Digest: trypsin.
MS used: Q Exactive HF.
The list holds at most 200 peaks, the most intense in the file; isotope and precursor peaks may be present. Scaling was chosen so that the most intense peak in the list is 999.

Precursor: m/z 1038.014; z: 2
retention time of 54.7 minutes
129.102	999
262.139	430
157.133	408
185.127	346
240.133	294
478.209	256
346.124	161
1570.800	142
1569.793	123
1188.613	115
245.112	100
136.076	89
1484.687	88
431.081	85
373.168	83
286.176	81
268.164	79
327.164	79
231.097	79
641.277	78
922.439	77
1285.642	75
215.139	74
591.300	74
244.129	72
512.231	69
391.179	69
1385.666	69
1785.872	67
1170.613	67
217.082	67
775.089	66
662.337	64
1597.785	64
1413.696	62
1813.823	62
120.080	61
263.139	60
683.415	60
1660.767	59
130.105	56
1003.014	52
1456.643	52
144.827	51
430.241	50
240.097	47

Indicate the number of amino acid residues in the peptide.
A total of 18 residues.

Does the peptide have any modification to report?
None.

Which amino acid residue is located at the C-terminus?
D, that is, aspartate.

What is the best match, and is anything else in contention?
ALTEDEIDERLQAISEKD
P(correct): 0.99

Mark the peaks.
157.133	a2
185.127	b2
215.139	internal-LT
217.082	internal-SE
231.097	internal-TE
244.129	y2-H2O
245.112	y2-NH3
262.139	y2
263.139	y2 M+1
268.164	b3-H2O
286.176	b3
346.124	internal-TED
373.168	y3-H2O
391.179	y3
478.209	y4
512.231	b5-H2O
591.300	y5
641.277	b6-H2O
662.337	y6
1170.613	y10-H2O
1188.613	y10
1285.642	b11
1413.696	b12
1597.785	b14
1660.767	y14

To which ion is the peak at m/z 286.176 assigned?
mz=286.176; ion=b3; description=the first 3 residues (ALT), charge 1+

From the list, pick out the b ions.
b2, b3, b11, b12 and b14.

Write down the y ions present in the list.
y2, y3, y4, y5, y6, y10 and y14.

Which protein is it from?
Proteasome subunit alpha type (IFM53868_10011, A0ABQ1BD30, Aspergillus udagawae), residues 237 to 254; number of other genes with the same peptide: 4.